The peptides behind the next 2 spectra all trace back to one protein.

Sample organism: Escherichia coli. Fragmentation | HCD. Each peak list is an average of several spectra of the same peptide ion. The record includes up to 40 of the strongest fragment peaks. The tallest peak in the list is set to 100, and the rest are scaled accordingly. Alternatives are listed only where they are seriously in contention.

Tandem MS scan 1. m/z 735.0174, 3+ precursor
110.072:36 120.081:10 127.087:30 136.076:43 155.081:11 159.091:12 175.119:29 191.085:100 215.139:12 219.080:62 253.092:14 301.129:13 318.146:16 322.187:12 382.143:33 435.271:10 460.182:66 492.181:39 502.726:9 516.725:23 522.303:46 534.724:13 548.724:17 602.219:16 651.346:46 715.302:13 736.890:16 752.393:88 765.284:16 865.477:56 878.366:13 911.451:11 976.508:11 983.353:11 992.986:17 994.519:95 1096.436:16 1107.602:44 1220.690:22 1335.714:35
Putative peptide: M[+15.9949]AYADYHDLIELTESLFR
Confidence in the match: 99%
Annotated peaks:
175.119  y1
322.187  y2
435.271  y3
522.303  y4
651.346  y5
752.393  y6
865.477  y7
994.519  y8
1107.602  y9
1220.690  y10
1335.714  y11
736.890  y12^2
911.451  y15^2
992.986  y16^2
219.080  b2
382.143  b3
983.353  b8
492.181  b8^2
1096.436  b9
548.724  b9^2
976.508  y8-H2O
155.081  b2-CH4SO
318.146  b3-CH4SO
191.085  a2
215.139  LT internal
253.092  HD internal
301.129  YH internal
110.072  immonium H
120.081  immonium F
136.076  immonium Y

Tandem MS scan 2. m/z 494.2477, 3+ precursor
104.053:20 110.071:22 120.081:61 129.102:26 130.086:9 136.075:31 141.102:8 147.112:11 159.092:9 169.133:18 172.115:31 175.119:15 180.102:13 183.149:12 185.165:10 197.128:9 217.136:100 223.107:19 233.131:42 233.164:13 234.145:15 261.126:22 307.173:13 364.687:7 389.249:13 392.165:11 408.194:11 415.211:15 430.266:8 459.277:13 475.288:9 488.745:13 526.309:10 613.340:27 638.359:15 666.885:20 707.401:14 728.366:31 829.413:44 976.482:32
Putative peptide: M[+15.9949]IMLFTN[+0.9840]SHTIR
Confidence in the match: 95%
Close rivals: MIM[+15.9949]LFTN[+0.9840]SHTIR, probability 5%
The doubt is over which residue is modified.
Annotated peaks, assuming the first:
175.119  y1
389.249  y3
526.309  y4
613.340  y5
307.173  y5^2
728.366  y6
364.687  y6^2
829.413  y7
415.211  y7^2
976.482  y8
488.745  y8^2
261.126  b2
392.165  b3
197.128  b2-CH4SO
233.131  a2
104.053  immonium M
110.071  immonium H
120.081  immonium F

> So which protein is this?
Lysine--tRNA ligase, heat inducible (lysU, P0A8N5).

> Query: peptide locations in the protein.
MAYADYHDLIELTESLFR (282-299), MIMLFTNSHTIR (482-493).

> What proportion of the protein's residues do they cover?
They account for 30 of the protein's 505 residues (6%).